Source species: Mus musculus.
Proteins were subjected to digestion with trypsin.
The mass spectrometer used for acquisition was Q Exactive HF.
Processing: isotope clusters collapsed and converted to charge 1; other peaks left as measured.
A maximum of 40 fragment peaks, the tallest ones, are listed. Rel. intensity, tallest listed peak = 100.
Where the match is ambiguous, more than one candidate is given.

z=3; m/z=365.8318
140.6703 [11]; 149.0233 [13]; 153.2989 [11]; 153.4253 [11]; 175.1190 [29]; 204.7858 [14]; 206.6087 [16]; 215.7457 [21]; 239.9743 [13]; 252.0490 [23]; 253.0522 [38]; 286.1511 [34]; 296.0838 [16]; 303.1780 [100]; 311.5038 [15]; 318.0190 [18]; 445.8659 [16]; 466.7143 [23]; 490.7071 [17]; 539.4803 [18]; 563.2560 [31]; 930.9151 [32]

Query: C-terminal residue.
Arginine (R).

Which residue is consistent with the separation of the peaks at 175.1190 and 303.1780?
The residue mass of glutamine (Q) is 128.0586, which matches the gap of 128.0590.

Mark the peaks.
175.1190 is y1 +R; 303.1780 is y2 +Q; 466.7143 is y7^2; 563.2560 is b4; 286.1511 is y2-NH3

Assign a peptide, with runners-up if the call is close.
{"YRQDDDQR": "99%"}

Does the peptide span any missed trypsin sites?
1, located after R2.

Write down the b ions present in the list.
b4.